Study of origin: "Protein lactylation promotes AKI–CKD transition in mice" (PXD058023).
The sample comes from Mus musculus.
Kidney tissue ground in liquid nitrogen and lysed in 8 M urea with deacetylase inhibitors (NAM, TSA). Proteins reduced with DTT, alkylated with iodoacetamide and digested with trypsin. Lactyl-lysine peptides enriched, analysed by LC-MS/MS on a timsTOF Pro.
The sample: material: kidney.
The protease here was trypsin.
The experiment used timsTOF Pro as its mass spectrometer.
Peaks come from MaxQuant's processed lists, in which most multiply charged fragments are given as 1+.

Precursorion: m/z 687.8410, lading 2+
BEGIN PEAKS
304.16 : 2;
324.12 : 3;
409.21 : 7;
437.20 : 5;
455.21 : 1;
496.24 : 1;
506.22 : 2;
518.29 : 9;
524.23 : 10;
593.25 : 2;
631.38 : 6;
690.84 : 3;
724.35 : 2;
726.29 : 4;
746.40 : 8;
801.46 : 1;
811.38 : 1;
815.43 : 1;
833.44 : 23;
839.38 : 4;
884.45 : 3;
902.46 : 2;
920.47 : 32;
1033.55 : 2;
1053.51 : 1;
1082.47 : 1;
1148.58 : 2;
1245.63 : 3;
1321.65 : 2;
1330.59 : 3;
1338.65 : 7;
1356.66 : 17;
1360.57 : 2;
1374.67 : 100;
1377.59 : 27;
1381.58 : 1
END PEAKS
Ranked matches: {"EPDLSSDIK[hydroxyisobutyryl]ER": "90%"}
Formula: C57H95N15O24
Monoisotopic mass: 1373.6674 Da
Precursor mass error: +0.0 ppm
Bonds covered: 9 of 10
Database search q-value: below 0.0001
Observed mass: 1373.667 Da
Order taken from the database: E10-R11
Peak labels: {"1374.67": "precursor", "920.47": "y(7)", "833.44": "y(6)", "524.23": "b(5)-H2O", "518.29": "y(3)", "746.40": "y(5)", "631.38": "y(4)", "437.20": "b(4)-H2O", "839.38": "b(8)-H2O", "726.29": "b(7)-H2O", "324.12": "b(3)-H2O", "1245.63": "y(10)", "304.16": "y(2)", "902.46": "y(7)-H2O", "1033.55": "y(8)", "1148.58": "y(9)", "455.21": "b(4)", "1053.51": "b(9)-H2O", "815.43": "y(6)-H2O"}